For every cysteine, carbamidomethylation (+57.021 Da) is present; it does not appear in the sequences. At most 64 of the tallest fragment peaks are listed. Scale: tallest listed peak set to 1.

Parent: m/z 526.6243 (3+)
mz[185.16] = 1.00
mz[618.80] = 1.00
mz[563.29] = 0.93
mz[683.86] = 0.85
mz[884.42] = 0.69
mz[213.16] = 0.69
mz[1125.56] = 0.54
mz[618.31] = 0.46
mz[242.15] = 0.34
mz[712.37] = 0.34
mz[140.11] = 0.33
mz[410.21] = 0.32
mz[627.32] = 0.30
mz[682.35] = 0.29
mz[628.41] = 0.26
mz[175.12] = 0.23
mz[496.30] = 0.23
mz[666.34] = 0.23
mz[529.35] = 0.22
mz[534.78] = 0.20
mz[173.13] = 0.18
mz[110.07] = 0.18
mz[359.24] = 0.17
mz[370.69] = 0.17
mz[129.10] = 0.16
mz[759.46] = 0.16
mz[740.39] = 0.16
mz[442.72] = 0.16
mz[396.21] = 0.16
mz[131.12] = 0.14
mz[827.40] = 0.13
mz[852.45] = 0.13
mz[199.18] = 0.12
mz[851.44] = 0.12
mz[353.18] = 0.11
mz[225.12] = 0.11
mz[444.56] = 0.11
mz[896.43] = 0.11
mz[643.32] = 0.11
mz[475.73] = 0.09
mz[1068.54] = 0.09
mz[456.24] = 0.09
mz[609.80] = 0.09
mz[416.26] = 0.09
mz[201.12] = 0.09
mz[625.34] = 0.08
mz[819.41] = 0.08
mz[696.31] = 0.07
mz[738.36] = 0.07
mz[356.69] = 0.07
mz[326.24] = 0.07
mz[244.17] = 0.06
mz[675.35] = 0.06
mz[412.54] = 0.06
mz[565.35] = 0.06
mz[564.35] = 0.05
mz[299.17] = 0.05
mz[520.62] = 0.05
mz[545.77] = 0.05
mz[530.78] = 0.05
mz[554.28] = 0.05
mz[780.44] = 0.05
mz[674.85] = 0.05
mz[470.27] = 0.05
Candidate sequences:
- LRAEPDHMVLGK[Propionyl]R - very likely, 90%
Modified residues: propionylation on K12
Explained intensity: 16%
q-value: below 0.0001
Protein's organism: Homo sapiens
Order not shown by the fragments: L1-E4, P5-D6
Peak assignments:
110.07 imm H
175.12 y1
359.24 y2
410.21 b7(2+)
416.26 y3
470.27 b4
475.73 b8(2+)
520.62 precursor-H2O(3+)
529.35 y4
628.41 y5
682.35 b6
759.46 y6
819.41 b7

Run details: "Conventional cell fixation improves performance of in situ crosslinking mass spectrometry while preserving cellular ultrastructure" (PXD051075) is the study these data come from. Species in the dataset: Escherichia coli and Homo sapiens. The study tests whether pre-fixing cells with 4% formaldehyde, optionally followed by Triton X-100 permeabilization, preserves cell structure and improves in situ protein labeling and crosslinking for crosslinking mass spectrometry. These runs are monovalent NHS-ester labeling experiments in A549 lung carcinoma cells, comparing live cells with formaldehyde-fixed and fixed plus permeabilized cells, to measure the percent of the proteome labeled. Digest: trypsin. Instrument and fragmentation method: Orbitrap Eclipse, HCD.